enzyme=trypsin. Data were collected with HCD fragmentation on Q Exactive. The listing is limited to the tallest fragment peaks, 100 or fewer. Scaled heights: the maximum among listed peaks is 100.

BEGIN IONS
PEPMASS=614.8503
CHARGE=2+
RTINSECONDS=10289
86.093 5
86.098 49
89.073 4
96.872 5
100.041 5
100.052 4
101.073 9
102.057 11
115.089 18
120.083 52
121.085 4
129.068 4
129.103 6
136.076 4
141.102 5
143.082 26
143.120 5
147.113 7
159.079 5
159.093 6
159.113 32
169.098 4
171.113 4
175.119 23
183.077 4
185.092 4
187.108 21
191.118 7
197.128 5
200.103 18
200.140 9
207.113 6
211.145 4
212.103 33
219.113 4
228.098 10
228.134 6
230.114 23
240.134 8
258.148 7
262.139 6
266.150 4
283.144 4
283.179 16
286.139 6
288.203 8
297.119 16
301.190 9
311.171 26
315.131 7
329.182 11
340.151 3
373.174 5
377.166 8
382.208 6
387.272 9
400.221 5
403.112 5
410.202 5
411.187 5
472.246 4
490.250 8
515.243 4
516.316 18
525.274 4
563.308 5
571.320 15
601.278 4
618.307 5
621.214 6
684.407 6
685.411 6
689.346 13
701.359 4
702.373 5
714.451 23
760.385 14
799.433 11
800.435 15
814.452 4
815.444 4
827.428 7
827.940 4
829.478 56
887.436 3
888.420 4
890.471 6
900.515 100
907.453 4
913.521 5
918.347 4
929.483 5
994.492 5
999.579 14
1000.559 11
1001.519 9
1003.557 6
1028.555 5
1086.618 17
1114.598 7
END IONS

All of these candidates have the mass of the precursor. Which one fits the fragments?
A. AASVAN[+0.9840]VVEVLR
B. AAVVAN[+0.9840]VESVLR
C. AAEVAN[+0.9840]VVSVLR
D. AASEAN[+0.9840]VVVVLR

Which one? A, AASVAN[+0.9840]VVEVLR.

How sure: high
Annotation: 86.10 is L/I immonium | 115.09 is a(2) | 143.08 is b(2) | 159.11 is int SV-CO | 169.10 is int SV-H2O | 171.11 is int VA | 175.12 is y(1) | 187.11 is int SV | 212.10 is b(3)-H2O | 230.11 is b(3) | 286.14 is int VAN[+0.9840] | 288.20 is y(2) | 301.19 is a(4) | 311.17 is b(4)-H2O | 329.18 is b(4) | 373.17 is int SVAN[+0.9840] | 382.21 is b(5)-H2O | 387.27 is y(3) | 400.22 is b(5) | 515.24 is b(6) | 516.32 is y(4) | 714.45 is y(6) | 829.48 is y(7) | 900.52 is y(8) | 999.58 is y(9) | 1086.62 is y(10)